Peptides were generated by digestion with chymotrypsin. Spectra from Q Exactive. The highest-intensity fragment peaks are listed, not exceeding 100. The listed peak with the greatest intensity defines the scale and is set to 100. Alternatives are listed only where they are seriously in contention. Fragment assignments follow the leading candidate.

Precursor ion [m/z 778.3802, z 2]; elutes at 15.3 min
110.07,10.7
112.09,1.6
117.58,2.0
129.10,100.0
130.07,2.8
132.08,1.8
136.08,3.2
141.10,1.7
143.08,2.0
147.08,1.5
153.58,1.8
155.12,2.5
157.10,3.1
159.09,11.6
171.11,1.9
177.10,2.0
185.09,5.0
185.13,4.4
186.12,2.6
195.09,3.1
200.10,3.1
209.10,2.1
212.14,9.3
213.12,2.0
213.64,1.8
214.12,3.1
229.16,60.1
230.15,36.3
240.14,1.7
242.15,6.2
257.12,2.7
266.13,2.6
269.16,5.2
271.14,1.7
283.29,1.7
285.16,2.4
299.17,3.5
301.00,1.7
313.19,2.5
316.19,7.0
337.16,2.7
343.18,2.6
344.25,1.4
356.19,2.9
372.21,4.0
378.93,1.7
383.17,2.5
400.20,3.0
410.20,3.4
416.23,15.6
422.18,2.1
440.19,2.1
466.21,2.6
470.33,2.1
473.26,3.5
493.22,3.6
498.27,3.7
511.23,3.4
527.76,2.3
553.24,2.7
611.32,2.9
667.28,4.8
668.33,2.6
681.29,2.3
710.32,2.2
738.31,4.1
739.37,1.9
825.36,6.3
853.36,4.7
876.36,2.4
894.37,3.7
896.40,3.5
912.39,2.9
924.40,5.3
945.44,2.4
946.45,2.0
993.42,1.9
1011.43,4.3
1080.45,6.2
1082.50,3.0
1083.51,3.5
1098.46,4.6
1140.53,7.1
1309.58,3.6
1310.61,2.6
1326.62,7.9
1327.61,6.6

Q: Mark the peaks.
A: 229.16 is y2, 230.15 is b2, 416.23 is b3, 159.09 is Imm-W, 110.07 is Imm-H, 212.14 is b2-18, 1326.62 is y14, 1140.53 is y13, 316.19 is y3, 1327.61 is b14, 372.21 is int(KWG), 1309.58 is b14-18, 473.26 is b4, 1083.51 is y12, 1082.50 is b11, 611.32 is y6, 337.16 is int(AGHA), 668.33 is y7, 266.13 is int(AGH), 383.17 is int(HASS), 945.44 is b10, 213.12 is b2-17, 739.37 is y8

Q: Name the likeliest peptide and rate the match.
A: {"TKWGGSAEAGHASSPL": 0.99}

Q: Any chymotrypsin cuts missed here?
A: missed=1; after W3.

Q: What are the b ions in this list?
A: b2, b3, b4, b10, b11 and b14.

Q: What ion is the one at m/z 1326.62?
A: mz=1326.62; ion=y14; description=the last 14 residues (WGGSAEAGHASSPL), charge 1+

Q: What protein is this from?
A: Putative NHL repeat protein (NITMOv2_1342, A0A0K2G9Z7), residues 864 to 879.